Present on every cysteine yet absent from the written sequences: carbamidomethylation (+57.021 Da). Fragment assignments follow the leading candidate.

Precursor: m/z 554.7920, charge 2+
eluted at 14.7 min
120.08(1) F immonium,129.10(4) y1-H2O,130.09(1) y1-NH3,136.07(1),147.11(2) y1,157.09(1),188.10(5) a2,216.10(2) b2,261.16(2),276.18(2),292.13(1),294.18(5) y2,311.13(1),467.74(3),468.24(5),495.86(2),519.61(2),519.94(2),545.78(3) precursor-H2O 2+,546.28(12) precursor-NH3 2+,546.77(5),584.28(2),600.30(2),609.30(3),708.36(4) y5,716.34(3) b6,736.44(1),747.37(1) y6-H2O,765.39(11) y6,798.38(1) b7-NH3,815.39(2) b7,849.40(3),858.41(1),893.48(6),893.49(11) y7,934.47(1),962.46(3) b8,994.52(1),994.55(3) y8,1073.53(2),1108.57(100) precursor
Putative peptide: NTKGEWVFK (0.99)
Modified residues: none
Elemental formula: C52H77N13O14
Precursor error: -1.7 ppm
Intensity explained: 78%
Residues the ladder does not order: E5-W6

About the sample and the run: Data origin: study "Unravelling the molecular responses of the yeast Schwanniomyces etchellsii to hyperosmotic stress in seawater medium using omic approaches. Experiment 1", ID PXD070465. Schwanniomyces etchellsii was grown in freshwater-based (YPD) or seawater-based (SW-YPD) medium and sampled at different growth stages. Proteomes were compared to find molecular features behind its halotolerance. Recorded for this sample: organism: Schwanniomyces etchellsii; strain: CECT 11406; material: yeast cells. Digestion: trypsin. Mass spectrometer: TripleTOF 6600+.